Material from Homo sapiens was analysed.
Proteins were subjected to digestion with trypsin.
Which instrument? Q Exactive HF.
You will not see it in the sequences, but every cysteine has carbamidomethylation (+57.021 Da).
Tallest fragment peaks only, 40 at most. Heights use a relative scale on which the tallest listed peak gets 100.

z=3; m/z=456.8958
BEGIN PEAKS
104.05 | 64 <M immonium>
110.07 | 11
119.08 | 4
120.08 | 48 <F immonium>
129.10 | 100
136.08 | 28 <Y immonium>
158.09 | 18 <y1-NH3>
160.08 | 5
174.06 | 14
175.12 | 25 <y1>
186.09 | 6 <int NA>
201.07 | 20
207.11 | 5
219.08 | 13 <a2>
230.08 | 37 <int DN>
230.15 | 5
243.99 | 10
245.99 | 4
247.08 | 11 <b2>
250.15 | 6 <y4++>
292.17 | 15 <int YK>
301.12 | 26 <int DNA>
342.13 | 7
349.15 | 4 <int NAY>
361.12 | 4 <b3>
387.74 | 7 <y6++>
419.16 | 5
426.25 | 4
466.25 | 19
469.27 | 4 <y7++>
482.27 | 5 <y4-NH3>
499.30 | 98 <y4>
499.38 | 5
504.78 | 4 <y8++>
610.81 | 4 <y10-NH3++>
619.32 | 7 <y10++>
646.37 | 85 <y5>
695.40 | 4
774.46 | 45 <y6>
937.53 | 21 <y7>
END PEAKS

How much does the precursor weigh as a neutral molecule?
1367.666 Da, found by subtracting 1.00728 from the m/z and multiplying the difference by 3.

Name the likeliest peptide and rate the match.
#1 MDNAYKFPNLR - almost certain

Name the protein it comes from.
Aldehyde oxidase (AOX1, Q06278), residues 894 to 904.

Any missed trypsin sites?
1, after K6.

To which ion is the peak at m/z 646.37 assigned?
What appears at m/z 646.37 is y5, namely the last 5 residues (FPNLR), charge 1+.